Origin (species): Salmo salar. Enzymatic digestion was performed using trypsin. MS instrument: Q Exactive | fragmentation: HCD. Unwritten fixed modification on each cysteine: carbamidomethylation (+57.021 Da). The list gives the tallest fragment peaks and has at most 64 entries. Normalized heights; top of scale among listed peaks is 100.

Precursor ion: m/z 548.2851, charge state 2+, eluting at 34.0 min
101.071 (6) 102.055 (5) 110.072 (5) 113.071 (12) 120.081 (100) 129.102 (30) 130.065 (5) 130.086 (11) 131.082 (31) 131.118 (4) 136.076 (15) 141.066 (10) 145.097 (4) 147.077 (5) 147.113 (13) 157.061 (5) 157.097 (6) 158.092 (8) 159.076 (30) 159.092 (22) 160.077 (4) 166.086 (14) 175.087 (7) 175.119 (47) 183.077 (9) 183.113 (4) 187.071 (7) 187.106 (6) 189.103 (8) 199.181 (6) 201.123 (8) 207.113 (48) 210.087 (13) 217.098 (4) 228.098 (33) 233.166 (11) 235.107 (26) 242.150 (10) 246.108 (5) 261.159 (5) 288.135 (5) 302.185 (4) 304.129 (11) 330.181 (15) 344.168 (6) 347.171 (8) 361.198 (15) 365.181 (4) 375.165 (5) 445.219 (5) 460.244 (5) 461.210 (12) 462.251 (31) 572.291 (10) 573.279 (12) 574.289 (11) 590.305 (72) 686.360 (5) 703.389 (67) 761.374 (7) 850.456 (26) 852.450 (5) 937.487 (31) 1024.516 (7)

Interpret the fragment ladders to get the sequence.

Since the precursor at m/z 548.2851 has charge 2+, its neutral mass is 1094.556 Da.

Series: y; read from: C-terminus; start: water plus a proton (19.018):
y1 175.119: +156.101 = R
y2 361.198: +186.079 = W
y4 590.305: +229.107 = a gap (could be Q + T, in either order)
y5 703.389: +113.084 = L/I
y6 850.456: +147.067 = F
y7 937.487: +87.031 = S
y8 1024.516: +87.029 = S
Spacing between the final y ion and MH+: 71.05 = A

b fragments, read from the N-terminus, starting with one proton (1.007):
b2 159.076: +158.069 = a gap (could be A + S, or G + T, in either order)
b3 246.108: +87.032 = S

Reading, N- to C-terminus: ASSFL[gap 229.107]WR (unresolved stretches are given as masses). Each L may be isoleucine.

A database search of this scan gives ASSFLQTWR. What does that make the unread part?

229.107: QT, 229.106 by calculation
Calculated mass 1094.551 Da; observed 1094.556 Da.

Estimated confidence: high, 99%
Peak assignments: y1 (175.119); y2 (361.198); y4 (590.305); y5 (703.389); y6 (850.456); y7 (937.487); y8 (1024.516); b2 (159.076); b3 (246.108); y1-NH3 (158.092); y2-NH3 (344.168); y3-NH3 (445.219); y4-H2O (572.291); y4-NH3 (573.279); y5-NH3 (686.360); y7-H2O++ (460.244); b2-H2O (141.066); b3-H2O (228.098); b4-H2O (375.165); a2 (131.082); internal-SF-CO (207.113); internal-SF-H2O (217.098); internal-FL-CO (233.166); internal-SF (235.107); internal-LQ (242.150); internal-FL (261.159); internal-TW (288.135); immonium Q (101.071); immonium F (120.081); immonium W (159.092)